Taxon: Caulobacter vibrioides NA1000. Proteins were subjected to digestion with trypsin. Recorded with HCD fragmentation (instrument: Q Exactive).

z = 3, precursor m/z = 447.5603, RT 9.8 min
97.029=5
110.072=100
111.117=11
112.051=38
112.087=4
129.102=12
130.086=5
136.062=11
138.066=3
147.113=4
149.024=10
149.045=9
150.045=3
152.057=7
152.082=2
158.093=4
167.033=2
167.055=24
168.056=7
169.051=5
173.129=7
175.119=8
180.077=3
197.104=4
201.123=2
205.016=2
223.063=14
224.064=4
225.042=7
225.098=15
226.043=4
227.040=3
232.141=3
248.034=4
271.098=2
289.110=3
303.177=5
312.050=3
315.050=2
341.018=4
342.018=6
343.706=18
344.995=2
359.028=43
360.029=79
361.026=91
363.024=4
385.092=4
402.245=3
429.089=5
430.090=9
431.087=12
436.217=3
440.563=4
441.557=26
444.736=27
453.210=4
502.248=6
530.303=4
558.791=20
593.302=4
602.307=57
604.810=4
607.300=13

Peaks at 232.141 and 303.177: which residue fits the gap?
Spacing 71.036 -> alanine (A), residue mass 71.037.

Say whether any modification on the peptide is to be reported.
None.

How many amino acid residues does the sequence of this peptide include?
Length: 12 residues.

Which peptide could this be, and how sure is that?
HSLDSDRQVAGR
Posterior probability: 99%

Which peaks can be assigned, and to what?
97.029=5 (unknown)
110.072=100 (Imm-H)
111.117=11 (unknown)
112.051=38 (unknown)
112.087=4 (Imm-R-NH3)
129.102=12 (unknown)
130.086=5 (unknown)
136.062=11 (unknown)
138.066=3 (unknown)
147.113=4 (unknown)
149.024=10 (unknown)
149.045=9 (unknown)
150.045=3 (unknown)
152.057=7 (unknown)
152.082=2 (unknown)
158.093=4 (y1-NH3)
167.033=2 (unknown)
167.055=24 (unknown)
168.056=7 (unknown)
169.051=5 (unknown)
173.129=7 (unknown)
175.119=8 (y1)
180.077=3 (unknown)
197.104=4 (a2)
201.123=2 (unknown)
205.016=2 (unknown)
223.063=14 (unknown)
224.064=4 (unknown)
225.042=7 (unknown)
225.098=15 (b2)
226.043=4 (unknown)
227.040=3 (unknown)
232.141=3 (y2)
248.034=4 (unknown)
271.098=2 (unknown)
289.110=3 (unknown)
303.177=5 (y3)
312.050=3 (unknown)
315.050=2 (unknown)
341.018=4 (unknown)
342.018=6 (unknown)
343.706=18 (y6²⁺)
344.995=2 (unknown)
359.028=43 (unknown)
360.029=79 (unknown)
361.026=91 (unknown)
363.024=4 (unknown)
385.092=4 (unknown)
402.245=3 (y4)
429.089=5 (unknown)
430.090=9 (unknown)
431.087=12 (unknown)
436.217=3 (unknown)
440.563=4 (unknown)
441.557=26 (parent-H2O³⁺)
444.736=27 (y8²⁺)
453.210=4 (b4)
502.248=6 (y9²⁺)
530.303=4 (y5)
558.791=20 (y10²⁺)
593.302=4 (y11-H2O²⁺)
602.307=57 (y11²⁺)
604.810=4 (unknown)
607.300=13 (unknown)

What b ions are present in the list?
b2 and b4.

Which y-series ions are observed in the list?
y1, y2, y3, y4, y5, y6, y8, y9, y10 and y11.

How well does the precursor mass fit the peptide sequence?
Calculated m/z: 447.5604; error: -0.2 ppm.

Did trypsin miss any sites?
The sequence shows 1: after R7.